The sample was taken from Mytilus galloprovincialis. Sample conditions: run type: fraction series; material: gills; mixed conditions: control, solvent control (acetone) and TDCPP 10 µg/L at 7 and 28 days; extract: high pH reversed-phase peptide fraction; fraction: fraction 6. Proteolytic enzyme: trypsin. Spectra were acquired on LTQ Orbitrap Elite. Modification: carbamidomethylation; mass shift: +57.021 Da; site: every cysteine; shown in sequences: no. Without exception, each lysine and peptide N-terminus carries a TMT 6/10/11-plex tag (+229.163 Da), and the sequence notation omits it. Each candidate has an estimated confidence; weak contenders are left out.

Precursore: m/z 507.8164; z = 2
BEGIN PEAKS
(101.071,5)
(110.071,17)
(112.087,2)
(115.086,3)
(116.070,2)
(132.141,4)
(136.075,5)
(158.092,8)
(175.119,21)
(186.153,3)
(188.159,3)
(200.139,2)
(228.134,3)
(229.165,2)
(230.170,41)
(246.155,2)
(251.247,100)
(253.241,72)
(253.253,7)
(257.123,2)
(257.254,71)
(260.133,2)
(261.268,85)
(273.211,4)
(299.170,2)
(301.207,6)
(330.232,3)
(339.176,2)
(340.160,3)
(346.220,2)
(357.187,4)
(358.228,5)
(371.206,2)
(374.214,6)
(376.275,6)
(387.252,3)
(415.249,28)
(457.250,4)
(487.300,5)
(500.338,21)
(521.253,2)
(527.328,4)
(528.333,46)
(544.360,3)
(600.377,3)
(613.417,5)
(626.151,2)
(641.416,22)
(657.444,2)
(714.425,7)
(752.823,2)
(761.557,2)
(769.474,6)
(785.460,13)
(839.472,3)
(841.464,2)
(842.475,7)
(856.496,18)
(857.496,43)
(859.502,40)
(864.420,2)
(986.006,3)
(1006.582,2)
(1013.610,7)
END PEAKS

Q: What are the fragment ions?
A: 101.071 [Q immonium], 112.087 [R-NH3 immonium], 158.092 [y1-NH3], 175.119 [y1], 230.170 [intact tag], 246.155 [y2], 273.211 [a1], 301.207 [b1], 357.187 [y3-NH3], 374.214 [y3], 387.252 [a2], 415.249 [b2], 487.300 [y4], 500.338 [a3], 528.333 [b3], 600.377 [y5], 613.417 [a4], 641.416 [b4], 714.425 [y6], 769.474 [b5]

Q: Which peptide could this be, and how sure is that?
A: ANLIQAR (secure, 99%)

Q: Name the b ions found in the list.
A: b1, b2, b3, b4 and b5.

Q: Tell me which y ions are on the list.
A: y1, y2, y3, y4, y5 and y6.

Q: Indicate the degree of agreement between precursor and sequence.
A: The expected m/z is 507.8165, making the error -0.2 ppm.